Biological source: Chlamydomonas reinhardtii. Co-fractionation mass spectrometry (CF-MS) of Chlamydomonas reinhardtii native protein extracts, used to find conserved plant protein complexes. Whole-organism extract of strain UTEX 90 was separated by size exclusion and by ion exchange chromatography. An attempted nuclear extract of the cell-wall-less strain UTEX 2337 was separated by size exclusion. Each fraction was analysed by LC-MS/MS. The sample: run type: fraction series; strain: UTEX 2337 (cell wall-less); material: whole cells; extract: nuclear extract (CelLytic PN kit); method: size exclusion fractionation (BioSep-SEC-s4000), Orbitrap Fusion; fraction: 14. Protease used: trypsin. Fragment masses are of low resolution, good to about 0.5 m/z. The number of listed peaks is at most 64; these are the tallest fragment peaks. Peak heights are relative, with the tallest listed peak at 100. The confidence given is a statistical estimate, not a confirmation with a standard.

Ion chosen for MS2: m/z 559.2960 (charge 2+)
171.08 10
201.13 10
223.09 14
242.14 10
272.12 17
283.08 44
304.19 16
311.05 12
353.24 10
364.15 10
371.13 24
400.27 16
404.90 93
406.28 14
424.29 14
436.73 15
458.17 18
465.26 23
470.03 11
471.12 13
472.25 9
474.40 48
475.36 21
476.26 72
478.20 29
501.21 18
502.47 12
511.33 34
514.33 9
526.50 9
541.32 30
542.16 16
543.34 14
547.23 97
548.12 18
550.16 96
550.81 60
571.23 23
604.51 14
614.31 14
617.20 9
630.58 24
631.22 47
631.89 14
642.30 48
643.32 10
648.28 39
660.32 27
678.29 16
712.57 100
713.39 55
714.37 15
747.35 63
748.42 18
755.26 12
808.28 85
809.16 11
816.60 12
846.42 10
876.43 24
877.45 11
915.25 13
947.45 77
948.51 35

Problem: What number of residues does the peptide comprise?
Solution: Peptide length = 11 residues.

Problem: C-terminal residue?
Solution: That is arginine (R).

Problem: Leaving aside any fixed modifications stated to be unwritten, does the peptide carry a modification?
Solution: The answer is no.

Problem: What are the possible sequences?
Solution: AVAESLAATER [99%]

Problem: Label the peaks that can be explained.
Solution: y5 547.23 | precursor-H2O++ 550.16 | y9 947.45 | y4 476.26 | y7 747.35 | b7 642.30 | y9++ 474.40 | y9 M+1 948.51 | y6 660.32 | y8 876.43 | b4 371.13 | b6 571.23 | y5 M+1 548.12 | y7 M+1 748.42 | b5 458.17 | y2 304.19 | a7 614.31 | y8 M+1 877.45 | b2 171.08 | b3 242.14

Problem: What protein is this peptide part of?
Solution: Uncharacterized protein (CHLRE_06g278255v5, A0A2K3DPC8), residues 399 to 409.

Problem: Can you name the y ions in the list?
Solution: y2, y4, y5, y6, y7, y8 and y9.